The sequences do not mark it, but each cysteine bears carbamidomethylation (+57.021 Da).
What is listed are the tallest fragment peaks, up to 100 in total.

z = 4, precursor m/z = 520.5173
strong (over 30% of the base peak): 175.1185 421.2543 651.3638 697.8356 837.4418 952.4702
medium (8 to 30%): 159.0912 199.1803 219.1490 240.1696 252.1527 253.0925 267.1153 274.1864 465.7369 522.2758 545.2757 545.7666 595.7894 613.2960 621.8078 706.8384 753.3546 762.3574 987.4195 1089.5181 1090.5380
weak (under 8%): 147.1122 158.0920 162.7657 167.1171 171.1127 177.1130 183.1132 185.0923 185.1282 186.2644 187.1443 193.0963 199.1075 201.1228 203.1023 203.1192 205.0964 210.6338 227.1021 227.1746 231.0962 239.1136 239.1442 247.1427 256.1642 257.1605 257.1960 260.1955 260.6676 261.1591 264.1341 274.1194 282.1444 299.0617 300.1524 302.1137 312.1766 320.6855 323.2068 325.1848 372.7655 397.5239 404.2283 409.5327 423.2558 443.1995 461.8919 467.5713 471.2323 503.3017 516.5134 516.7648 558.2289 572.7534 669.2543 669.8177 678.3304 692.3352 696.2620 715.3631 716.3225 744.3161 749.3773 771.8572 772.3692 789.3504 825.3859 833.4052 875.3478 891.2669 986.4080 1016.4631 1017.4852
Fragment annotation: 421.2543 = y3, 697.8356 = y11 2+, 651.3638 = y5, 837.4418 = y6, 952.4702 = y7, 175.1185 = y1, 159.0912 = immonium W, 595.7894 = y9 2+, 240.1696 = b2-NH3, 753.3546 = y12-H2O 2+, 621.8078 = b11 2+, 274.1864 = y2, 253.0925 = int(HD), 613.2960 = b11-NH3 2+, 762.3574 = y12 2+, 219.1490 = b4-H2O 2+, 1089.5181 = y8, 252.1527 = y4-NH3 2+, 257.1605 = y2-NH3, 239.1136 = int(TH), 771.8572 = b13-NH3 2+, 257.1960 = b2, 282.1444 = int(PTT-H2O), 503.3017 = y4-NH3, 158.0920 = y1-NH3, 404.2283 = y3-NH3, 274.1194 = int(DW-CO), 247.1427 = int(VF), 203.1023 = int(TT), 231.0962 = int(TE), 199.1075 = int(PT), 171.1127 = int(PT-CO), 300.1524 = int(PTT), 302.1137 = int(DW), 443.1995 = int(GFTH), 205.0964 = int(GF), 260.6676 = y4 2+, 185.0923 = int(TT-H2O)
Candidate peptides: {"KKPTTEGFTHDWMVFVR": 0.99}
Modifications: none | Calculated monoisotopic mass: 2078.0408 Da | Mass error: -0.3 ppm | Intensity explained: 64% | Bonds covered: 12 of 16 | Protein match: Protein ENL (MLLT1, Q03111) | Measured neutral mass: 2078.040 Da | Residues the ladder does not order: P3-T5, G7-F8

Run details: The sample under study is from Homo sapiens. Proteolysis: trypsin. The fragments were produced by HCD.